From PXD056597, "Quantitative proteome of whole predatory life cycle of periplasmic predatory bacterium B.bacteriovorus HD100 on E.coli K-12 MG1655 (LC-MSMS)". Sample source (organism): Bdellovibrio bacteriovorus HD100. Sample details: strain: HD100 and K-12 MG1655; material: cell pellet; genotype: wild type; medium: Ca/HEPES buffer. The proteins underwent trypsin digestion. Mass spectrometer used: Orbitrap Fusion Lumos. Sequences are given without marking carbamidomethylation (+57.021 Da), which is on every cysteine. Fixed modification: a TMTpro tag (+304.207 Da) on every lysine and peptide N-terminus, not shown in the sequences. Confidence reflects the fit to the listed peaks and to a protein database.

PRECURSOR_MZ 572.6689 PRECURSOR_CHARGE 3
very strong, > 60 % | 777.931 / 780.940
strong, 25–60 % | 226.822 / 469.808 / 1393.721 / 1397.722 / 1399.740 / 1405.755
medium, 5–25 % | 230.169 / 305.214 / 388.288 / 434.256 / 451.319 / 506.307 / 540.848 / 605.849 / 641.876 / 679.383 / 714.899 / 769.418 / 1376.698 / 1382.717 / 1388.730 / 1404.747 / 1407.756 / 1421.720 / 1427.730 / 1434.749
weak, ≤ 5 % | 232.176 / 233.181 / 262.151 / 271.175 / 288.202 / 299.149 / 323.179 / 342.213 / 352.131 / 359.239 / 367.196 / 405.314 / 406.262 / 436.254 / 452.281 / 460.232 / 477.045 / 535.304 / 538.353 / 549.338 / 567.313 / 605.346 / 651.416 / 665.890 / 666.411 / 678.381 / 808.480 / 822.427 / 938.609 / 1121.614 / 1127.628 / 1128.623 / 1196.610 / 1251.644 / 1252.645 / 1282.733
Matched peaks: 288.20 (y2) | 359.24 (y3) | 506.31 (y4) | 938.61 (y5) | 469.81 (y5^2) | 1282.73 (y8) | 641.88 (y8^2) | 434.26 (b1) | 535.30 (b2) | 605.85 (b5^2) | 679.38 (b6^2) | 714.90 (b7^2) | 271.18 (y2-17) | 342.21 (y3-17) | 406.26 (a1) | 651.42 (internal KFA) | 305.21 (tag ion)
Best match: ETQDKFALR
Estimated confidence: 99%
Mods: only the fixed ones; Formula: C64[13C]14H128N16[15N]4O22; Calculated mass: 1714.9863 Da; Share of listed intensity explained: 22%; Bonds covered: 6 of 8; Species: Bdellovibrio bacteriovorus; Observed mass: 1714.985 Da